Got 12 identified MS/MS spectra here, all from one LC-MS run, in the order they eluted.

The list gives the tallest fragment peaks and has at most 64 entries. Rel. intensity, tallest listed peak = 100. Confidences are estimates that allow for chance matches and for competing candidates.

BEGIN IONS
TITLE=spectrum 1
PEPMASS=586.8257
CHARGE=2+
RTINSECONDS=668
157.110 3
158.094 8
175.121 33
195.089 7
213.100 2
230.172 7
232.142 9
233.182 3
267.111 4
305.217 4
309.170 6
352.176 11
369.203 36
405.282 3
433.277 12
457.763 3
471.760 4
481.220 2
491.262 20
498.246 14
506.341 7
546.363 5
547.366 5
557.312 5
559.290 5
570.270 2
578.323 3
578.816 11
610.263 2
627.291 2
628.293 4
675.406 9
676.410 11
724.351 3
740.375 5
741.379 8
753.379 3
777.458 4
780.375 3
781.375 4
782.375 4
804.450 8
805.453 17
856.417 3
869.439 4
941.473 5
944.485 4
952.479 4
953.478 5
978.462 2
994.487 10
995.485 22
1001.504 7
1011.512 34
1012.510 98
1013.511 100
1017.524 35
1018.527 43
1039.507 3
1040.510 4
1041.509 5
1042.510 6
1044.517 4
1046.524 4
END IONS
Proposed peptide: (+304.21)-QIEEHGR
Match confidence: very high, 99%
Molecular formula: C43[13C]7H82N14[15N]2O16; Calculated monoisotopic mass: 1171.6270 Da; Cleavages seen: 6 of 6; Order not fixed by the main ion series: none
Ions assigned:
y1-H2O: 157.110
y1-NH3: 158.094
y1: 175.121
y2: 232.142
intact tag: 305.217
y3-NH3: 352.176
y3: 369.203
a1: 405.282
b1: 433.277
y4-NH3: 481.220
y4: 498.246
b2: 546.363
y5-NH3: 610.263
y5: 627.291
b3: 675.406
y6: 740.375
b4: 804.450

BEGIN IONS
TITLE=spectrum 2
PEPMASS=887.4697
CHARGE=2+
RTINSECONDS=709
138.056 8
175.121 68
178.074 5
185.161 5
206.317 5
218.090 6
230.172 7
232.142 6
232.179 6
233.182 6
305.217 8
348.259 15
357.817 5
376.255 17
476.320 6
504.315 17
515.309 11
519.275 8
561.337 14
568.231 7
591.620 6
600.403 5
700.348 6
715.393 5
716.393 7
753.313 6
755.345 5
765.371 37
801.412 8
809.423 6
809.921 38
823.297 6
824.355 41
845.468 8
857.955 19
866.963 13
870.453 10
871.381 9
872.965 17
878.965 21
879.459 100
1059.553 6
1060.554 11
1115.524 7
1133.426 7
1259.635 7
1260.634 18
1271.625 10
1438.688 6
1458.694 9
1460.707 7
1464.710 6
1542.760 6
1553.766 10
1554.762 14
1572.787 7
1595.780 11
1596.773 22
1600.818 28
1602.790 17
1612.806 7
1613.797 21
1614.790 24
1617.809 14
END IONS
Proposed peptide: (+304.21)-AQGPSGQEAESPRR
Match confidence: high, 90%
Molecular formula: C66[13C]7H121N23[15N]2O26; Calculated monoisotopic mass: 1772.9090 Da; Cleavages seen: 6 of 13; Order not fixed by the main ion series: P4-E8, A9-E10, S11-R13
Ions assigned:
y1: 175.121
intact tag: 305.217
a1: 348.259
b1: 376.255
a2: 476.320
b2: 504.315
y4: 515.309
b3: 561.337
y6: 715.393
precursor-NH3^2: 878.965
b8: 1059.553
b10: 1259.635

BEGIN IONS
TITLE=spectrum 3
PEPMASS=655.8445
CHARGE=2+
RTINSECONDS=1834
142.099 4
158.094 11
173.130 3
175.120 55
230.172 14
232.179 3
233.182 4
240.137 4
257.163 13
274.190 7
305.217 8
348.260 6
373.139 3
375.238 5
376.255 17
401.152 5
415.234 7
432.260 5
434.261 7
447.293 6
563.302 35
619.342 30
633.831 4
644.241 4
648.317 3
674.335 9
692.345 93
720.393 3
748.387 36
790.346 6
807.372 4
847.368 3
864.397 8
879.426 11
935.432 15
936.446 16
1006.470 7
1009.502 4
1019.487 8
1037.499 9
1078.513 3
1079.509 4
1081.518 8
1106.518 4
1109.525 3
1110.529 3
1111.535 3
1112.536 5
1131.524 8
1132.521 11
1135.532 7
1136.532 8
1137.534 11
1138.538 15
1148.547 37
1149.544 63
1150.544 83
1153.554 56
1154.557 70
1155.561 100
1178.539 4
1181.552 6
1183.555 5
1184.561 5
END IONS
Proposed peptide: (+304.21)-AAGDEMGTVR
Match confidence: very high, 99%
Molecular formula: C47[13C]7H92N14[15N]2O19S; Calculated monoisotopic mass: 1309.6621 Da; Cleavages seen: 9 of 9; Order not fixed by the main ion series: none
Ions assigned:
y1-NH3: 158.094
y1: 175.120
y2-NH3: 257.163
y2: 274.190
intact tag: 305.217
a1: 348.260
internal AGDE: 373.139
y3: 375.238
b1: 376.255
y4-NH3: 415.234
y4: 432.260
b2: 447.293
y5: 563.302
b4: 619.342
y6-H2O: 674.335
y6: 692.345
a5: 720.393
b5: 748.387
y7-NH3: 790.346
y7: 807.372
y8-NH3: 847.368
y8: 864.397
b6: 879.426
y9: 935.432
b7: 936.446
a8: 1009.502
b8-H2O: 1019.487
b8: 1037.499

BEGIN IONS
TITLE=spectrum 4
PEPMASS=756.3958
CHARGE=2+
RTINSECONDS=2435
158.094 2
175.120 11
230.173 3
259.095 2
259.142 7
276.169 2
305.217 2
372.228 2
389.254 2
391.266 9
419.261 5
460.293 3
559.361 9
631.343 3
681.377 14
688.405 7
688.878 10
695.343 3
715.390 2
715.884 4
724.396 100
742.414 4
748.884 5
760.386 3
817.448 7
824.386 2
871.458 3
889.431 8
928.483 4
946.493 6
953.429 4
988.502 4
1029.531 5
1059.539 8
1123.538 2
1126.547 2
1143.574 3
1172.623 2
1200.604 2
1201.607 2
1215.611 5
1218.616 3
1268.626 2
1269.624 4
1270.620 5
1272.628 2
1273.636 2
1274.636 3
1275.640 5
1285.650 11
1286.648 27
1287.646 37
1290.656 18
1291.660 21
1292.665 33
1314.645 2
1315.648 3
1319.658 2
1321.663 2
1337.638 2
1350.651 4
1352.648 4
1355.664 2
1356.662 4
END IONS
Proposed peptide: (+304.21)-NM(+15.99)EEEVAITR
Match confidence: very high, 99%
Molecular formula: C56[13C]7H107N15[15N]2O23S; Calculated monoisotopic mass: 1510.7622 Da; Cleavages seen: 9 of 9; Order not fixed by the main ion series: none
Ions assigned:
y1-NH3: 158.094
y1: 175.120
y2-NH3: 259.142
y2: 276.169
intact tag: 305.217
y3-NH3: 372.228
y3: 389.254
a1: 391.266
b1: 419.261
y4: 460.293
y5: 559.361
b3-CH4SO: 631.343
y6: 688.405
b3: 695.343
precursor-CH4SO^2: 724.396
b4-CH4SO: 760.386
y7: 817.448
b4: 824.386
b5-CH4SO: 889.431
y8-H2O: 928.483
y8: 946.493
b5: 953.429
b6-CH4SO: 988.502
y9-CH4SO: 1029.531
b7-CH4SO: 1059.539
b7: 1123.538
b8-CH4SO: 1172.623
b8-H2O: 1218.616
b9-H2O: 1319.658

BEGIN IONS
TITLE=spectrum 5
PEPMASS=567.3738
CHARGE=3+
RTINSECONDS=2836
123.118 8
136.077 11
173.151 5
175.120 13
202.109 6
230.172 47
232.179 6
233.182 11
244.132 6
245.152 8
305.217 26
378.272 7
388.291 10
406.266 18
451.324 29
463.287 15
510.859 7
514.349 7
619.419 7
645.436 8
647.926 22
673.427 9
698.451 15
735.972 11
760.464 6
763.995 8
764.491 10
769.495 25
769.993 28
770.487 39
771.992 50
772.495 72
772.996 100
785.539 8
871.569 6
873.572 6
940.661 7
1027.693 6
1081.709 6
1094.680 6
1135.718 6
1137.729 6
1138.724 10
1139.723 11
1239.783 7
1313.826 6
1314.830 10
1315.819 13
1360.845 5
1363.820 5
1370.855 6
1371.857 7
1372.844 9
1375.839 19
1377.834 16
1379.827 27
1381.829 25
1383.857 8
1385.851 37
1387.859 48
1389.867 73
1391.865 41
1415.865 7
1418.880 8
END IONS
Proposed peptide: (+304.21)-TGPLSGK(+304.21)K(+304.21)
Match confidence: high, 90%
Molecular formula: C58[13C]21H137N13[15N]6O20; Calculated monoisotopic mass: 1699.0814 Da; Cleavages seen: 5 of 7; Order not fixed by the main ion series: P3-L4, G6-K7
Ions assigned:
intact tag: 305.217
a1: 378.272
b1: 406.266
y1: 451.324
b2: 463.287
y4^2: 514.349
y6^2: 619.419
a4: 645.436
y7^2: 647.926
b4: 673.427
b5: 760.464
y3: 940.661
y4: 1027.693

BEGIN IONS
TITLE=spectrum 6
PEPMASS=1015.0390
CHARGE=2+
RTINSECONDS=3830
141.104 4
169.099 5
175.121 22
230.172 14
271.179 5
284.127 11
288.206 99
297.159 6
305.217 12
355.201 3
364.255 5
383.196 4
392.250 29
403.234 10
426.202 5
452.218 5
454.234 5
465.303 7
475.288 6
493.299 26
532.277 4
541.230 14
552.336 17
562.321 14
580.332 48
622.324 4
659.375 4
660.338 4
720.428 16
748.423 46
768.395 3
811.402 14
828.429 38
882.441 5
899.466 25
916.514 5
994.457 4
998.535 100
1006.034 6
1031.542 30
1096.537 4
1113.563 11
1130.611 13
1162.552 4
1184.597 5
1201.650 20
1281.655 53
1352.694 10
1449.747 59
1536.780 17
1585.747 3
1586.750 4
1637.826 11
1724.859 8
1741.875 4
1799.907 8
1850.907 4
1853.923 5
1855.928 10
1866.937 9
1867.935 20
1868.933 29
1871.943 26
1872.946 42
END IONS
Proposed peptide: (+304.21)-STSPAPADVAPAQEDLR
Match confidence: very high, 99%
Molecular formula: C80[13C]7H142N22[15N]2O31; Calculated monoisotopic mass: 2028.0448 Da; Cleavages seen: 15 of 16; Order not fixed by the main ion series: P11-A12
Ions assigned:
internal PA-CO: 141.104
internal PA: 169.099
y1: 175.121
y2-NH3: 271.179
internal PAD: 284.127
y2: 288.206
internal PAQ: 297.159
intact tag: 305.217
a1: 364.255
internal PADV: 383.196
b1: 392.250
y3: 403.234
internal PAQE: 426.202
internal PAPAD: 452.218
internal PADVA: 454.234
a2: 465.303
b2-H2O: 475.288
b2: 493.299
y4: 532.277
internal PAQED: 541.230
a3: 552.336
b3-H2O: 562.321
b3: 580.332
b4-H2O: 659.375
y5: 660.338
a5: 720.428
b5: 748.423
y7-NH3: 811.402
y7: 828.429
y8-NH3: 882.441
y8: 899.466
b7: 916.514
y9: 998.535
precursor-H2O^2: 1006.034
b8: 1031.542
y10-NH3: 1096.537
y10: 1113.563
b9: 1130.611
y11: 1184.597
b10: 1201.650
y12: 1281.655
y13: 1352.694
y14: 1449.747
y15: 1536.780
y16: 1637.826
b15-NH3: 1724.859
b15: 1741.875

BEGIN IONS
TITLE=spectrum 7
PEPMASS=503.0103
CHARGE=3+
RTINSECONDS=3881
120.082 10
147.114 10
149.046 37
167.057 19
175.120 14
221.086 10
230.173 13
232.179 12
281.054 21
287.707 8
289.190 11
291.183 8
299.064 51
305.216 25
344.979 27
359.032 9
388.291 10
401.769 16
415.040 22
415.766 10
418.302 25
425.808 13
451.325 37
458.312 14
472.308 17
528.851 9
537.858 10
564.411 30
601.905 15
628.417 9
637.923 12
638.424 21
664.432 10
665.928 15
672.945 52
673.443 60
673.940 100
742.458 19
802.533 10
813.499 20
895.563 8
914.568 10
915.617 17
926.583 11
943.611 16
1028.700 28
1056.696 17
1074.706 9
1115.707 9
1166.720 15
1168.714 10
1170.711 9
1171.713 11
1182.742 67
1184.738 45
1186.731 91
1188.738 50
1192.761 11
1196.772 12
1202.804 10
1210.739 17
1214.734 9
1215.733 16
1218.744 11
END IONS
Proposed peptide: (+304.21)-LRANALIK(+304.21)
Match confidence: very high, 98%
Molecular formula: C56[13C]14H125N15[15N]4O16; Calculated monoisotopic mass: 1505.9903 Da; Cleavages seen: 5 of 7; Order not fixed by the main ion series: A3-A5
Ions assigned:
b2^2: 287.707
intact tag: 305.216
b5^2: 415.766
b1: 418.302
y1: 451.325
b6^2: 472.308
b7^2: 528.851
y2: 564.411
b3-NH3: 628.417
b4-NH3: 742.458
b5-NH3: 813.499
a6: 915.617
b6-NH3: 926.583
b6: 943.611
a7: 1028.700
b7: 1056.696

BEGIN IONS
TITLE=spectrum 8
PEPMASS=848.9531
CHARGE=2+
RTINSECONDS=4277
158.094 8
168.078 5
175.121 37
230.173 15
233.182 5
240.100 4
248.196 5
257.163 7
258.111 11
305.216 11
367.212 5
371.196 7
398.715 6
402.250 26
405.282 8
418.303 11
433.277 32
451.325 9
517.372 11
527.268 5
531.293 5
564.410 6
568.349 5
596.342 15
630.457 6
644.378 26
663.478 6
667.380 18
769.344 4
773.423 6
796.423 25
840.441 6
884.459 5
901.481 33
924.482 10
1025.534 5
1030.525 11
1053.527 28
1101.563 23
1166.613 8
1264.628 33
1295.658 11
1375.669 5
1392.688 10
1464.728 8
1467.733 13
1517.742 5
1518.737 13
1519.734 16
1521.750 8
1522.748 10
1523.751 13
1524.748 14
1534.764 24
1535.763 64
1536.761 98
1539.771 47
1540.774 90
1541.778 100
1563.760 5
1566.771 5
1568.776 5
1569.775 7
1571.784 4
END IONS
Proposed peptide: (+304.21)-QYAEQELEQVR
Match confidence: very high, 99%
Molecular formula: C67[13C]7H118N18[15N]2O25; Calculated monoisotopic mass: 1695.8753 Da; Cleavages seen: 9 of 10; Order not fixed by the main ion series: Q9-V10
Ions assigned:
y1-NH3: 158.094
y1: 175.121
y2-NH3: 257.163
intact tag: 305.216
internal QEL: 371.196
y3: 402.250
a1: 405.282
b1: 433.277
y4: 531.293
a2: 568.349
b2: 596.342
y5: 644.378
b3: 667.380
y6: 773.423
b4: 796.423
precursor-NH3^2: 840.441
y7-NH3: 884.459
y7: 901.481
b5: 924.482
a6: 1025.534
y8: 1030.525
b6: 1053.527
y9: 1101.563
b7: 1166.613
y10: 1264.628
b8: 1295.658

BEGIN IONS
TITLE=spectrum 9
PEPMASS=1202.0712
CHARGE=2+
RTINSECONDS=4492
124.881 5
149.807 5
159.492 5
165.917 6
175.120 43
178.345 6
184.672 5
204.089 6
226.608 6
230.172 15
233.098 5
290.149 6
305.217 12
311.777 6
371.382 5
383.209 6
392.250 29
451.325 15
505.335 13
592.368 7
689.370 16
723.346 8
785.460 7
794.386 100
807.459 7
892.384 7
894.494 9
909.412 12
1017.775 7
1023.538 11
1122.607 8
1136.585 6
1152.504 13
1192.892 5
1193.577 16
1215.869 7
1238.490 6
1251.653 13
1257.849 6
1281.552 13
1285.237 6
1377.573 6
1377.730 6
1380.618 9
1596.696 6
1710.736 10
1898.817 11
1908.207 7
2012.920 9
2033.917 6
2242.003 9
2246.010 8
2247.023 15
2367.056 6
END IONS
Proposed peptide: (+304.21)-SLSTGGSEVENEDAGFSAADR
Match confidence: very high, 99%
Molecular formula: C92[13C]7H156N26[15N]2O41; Calculated monoisotopic mass: 2402.1158 Da; Cleavages seen: 14 of 20; Order not fixed by the main ion series: N11-E12, G15-A19
Ions assigned:
y1: 175.120
y2: 290.149
intact tag: 305.217
b1: 392.250
b2: 505.335
b3: 592.368
y7: 723.346
y8: 794.386
b6: 807.459
y9-NH3: 892.384
b7: 894.494
y9: 909.412
b8: 1023.538
b9: 1122.607
y11: 1152.504
b10: 1251.653
y12: 1281.552
y13: 1380.618
y15: 1596.696
y17: 1710.736
y19: 1898.817

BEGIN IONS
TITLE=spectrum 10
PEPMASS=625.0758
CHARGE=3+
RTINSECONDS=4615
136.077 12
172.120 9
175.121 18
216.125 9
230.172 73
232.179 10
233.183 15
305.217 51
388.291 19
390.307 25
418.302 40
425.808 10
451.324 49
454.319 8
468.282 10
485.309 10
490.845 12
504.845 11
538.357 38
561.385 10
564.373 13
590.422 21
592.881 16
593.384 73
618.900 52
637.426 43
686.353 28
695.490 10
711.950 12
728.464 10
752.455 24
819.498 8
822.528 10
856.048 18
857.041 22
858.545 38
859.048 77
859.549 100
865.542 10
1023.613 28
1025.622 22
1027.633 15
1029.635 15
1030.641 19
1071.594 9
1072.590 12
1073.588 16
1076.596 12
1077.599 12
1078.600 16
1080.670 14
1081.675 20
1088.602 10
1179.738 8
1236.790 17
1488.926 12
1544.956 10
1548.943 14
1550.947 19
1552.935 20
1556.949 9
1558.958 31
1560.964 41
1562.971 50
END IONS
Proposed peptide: (+304.21)-LK(+304.21)GTIDVSK(+304.21)
Match confidence: very high, 99%
Molecular formula: C66[13C]21H152N14[15N]6O23; Calculated monoisotopic mass: 1872.1866 Da; Cleavages seen: 8 of 8; Order not fixed by the main ion series: none
Ions assigned:
intact tag: 305.217
a1: 390.307
b1: 418.302
b2^2: 425.808
y1: 451.324
b3^2: 454.319
b4^2: 504.845
y2: 538.357
b5^2: 561.385
b6^2: 618.900
y3: 637.426
b8^2: 711.950
y8^2: 728.464
y4: 752.455
y5: 865.542
y7: 1023.613
b6: 1236.790

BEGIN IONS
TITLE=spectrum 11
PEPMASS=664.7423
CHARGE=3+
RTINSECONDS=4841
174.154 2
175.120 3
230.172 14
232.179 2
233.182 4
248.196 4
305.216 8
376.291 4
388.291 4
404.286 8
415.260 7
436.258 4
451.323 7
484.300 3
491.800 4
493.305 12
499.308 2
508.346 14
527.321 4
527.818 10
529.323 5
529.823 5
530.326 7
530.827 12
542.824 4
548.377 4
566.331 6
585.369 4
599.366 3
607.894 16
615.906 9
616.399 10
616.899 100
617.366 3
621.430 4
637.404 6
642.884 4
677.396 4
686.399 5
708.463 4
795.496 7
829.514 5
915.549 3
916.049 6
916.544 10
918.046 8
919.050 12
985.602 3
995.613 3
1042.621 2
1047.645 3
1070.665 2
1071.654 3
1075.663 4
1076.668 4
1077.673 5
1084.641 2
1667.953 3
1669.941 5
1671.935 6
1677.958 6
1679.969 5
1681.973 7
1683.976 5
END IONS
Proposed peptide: (+304.21)-MK(+304.21)ESLSSIGK(+304.21)
Match confidence: high, 90%
Molecular formula: C69[13C]21H157N15[15N]6O25S; Calculated monoisotopic mass: 1991.1907 Da; Cleavages seen: 8 of 9; Order not fixed by the main ion series: K2-E3
Ions assigned:
intact tag: 305.216
b1: 436.258
y1: 451.323
b3^2: 499.308
y2: 508.346
b4^2: 542.824
b5^2: 599.366
y3: 621.430
b6^2: 642.884
b7-H2O^2: 677.396
b7^2: 686.399
y4: 708.463
y5: 795.496
y7: 995.613
b4: 1084.641

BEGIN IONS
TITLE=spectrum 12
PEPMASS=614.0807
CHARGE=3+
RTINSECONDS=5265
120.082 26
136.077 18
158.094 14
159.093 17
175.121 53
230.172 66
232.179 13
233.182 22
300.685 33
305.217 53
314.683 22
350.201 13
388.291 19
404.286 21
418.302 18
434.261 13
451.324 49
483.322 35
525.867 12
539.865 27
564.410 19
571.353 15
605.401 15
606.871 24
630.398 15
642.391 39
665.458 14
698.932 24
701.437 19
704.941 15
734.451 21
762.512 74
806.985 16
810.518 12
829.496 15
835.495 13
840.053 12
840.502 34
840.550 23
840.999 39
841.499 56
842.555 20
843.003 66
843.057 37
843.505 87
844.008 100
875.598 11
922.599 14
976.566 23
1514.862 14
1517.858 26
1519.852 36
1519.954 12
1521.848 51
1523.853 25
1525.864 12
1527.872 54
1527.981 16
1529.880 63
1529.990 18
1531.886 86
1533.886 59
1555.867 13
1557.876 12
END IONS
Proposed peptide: (+304.21)-VK(+304.21)ELPTLK(+304.21)
Match confidence: high, 90%
Molecular formula: C67[13C]21H153N13[15N]6O21; Calculated monoisotopic mass: 1839.2015 Da; Cleavages seen: 6 of 7; Order not fixed by the main ion series: K2-E3
Ions assigned:
intact tag: 305.217
b1: 404.286
y1: 451.324
b3^2: 483.322
b4^2: 539.865
y2: 564.410
b6-NH3^2: 630.398
y3: 665.458
y4: 762.512
y5: 875.598

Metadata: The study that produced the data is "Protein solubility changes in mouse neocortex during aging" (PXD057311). The sample was obtained from Mus musculus. Conditions of this sample: run type: fraction series; material: neocortex; fraction: basic pH fraction 30. Proteolysis was carried out with trypsin. Spectra were acquired by HCD fragmentation; the instrument was Orbitrap Exploris 480.